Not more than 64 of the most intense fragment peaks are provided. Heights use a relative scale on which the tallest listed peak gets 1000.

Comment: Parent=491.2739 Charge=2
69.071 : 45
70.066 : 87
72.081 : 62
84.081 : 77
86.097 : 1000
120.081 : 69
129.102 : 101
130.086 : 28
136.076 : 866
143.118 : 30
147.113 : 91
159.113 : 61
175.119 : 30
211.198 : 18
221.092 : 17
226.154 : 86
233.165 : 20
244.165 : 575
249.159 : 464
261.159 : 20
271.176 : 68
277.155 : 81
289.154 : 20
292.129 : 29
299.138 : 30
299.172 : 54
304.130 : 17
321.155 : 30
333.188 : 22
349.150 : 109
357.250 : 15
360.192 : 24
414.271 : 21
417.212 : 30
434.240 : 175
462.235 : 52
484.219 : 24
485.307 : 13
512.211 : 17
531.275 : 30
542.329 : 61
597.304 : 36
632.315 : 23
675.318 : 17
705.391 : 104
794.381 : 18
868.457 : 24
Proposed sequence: IYYGAGIPK (confident, 99%)
Elemental formula: C48H72N10O12
Matched intensity: 80%
Bond coverage: 8 of 8
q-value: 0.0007
Precursor neutral mass: 980.533 Da
Order taken from the database: none
Peak labels:
69.071 : 45 ?
70.066 : 87 Imm-P
72.081 : 62 ?
84.081 : 77 Imm-K-NH3
86.097 : 1000 Imm-L/I
120.081 : 69 ?
129.102 : 101 y1-H2O+
130.086 : 28 y1-NH3+
136.076 : 866 Imm-Y
143.118 : 30 ?
147.113 : 91 y1+
159.113 : 61 ?
175.119 : 30 ?
211.198 : 18 ?
221.092 : 17 int YG
226.154 : 86 y2-H2O+
233.165 : 20 ?
244.165 : 575 y2+
249.159 : 464 a2+
261.159 : 20 ?
271.176 : 68 ?
277.155 : 81 b2+
289.154 : 20 ?
292.129 : 29 int YGA
299.138 : 30 ?
299.172 : 54 int GAGI
304.130 : 17 ?
321.155 : 30 ?
333.188 : 22 ?
349.150 : 109 int YGAG
357.250 : 15 y3+
360.192 : 24 ?
414.271 : 21 y4+
417.212 : 30 ?
434.240 : 175 ?
462.235 : 52 ?
484.219 : 24 ?
485.307 : 13 y5+
512.211 : 17 ?
531.275 : 30 ?
542.329 : 61 y6+
597.304 : 36 ?
632.315 : 23 ?
675.318 : 17 ?
705.391 : 104 y7+
794.381 : 18 ?
868.457 : 24 y8+

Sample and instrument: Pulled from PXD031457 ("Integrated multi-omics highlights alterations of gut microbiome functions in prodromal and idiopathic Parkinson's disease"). Sample details: organism: human gut metagenome; material: feces. Protein cleavage by trypsin. The experiment used Q Exactive HF as its mass spectrometer.